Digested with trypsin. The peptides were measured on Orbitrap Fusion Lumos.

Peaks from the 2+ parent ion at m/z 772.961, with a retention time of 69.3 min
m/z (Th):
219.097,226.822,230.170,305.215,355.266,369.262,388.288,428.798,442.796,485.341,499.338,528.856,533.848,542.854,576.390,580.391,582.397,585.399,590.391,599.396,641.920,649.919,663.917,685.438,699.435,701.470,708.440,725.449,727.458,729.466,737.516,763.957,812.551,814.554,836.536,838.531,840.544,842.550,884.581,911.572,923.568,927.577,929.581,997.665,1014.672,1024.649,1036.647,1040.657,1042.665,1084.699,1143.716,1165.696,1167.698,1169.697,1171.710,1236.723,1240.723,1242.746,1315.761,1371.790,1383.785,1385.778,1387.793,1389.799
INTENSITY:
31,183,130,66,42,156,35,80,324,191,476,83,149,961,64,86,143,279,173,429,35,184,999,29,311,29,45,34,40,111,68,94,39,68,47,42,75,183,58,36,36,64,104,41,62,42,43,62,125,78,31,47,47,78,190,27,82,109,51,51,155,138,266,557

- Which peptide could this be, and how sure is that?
  [TMTpro]-K[TMTpro]FISIEAE
Chance of being right: 99%

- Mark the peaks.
  219.097 y(2) | 305.215 tag ion | 533.848 b(4)-H2O^2+ | 542.854 b(4)^2+ | 590.391 b(5)-H2O^2+ | 599.396 b(5)^2+ | 663.917 b(6)^2+ | 699.435 b(7)^2+ | 737.516 b(1) | 763.957 precursor-H2O^2+ | 884.581 b(2) | 997.665 b(3) | 1084.699 b(4)

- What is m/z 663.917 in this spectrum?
  It is b(6)^2+ at m/z 663.917: the first 6 residues (KFISIE), charge 2+.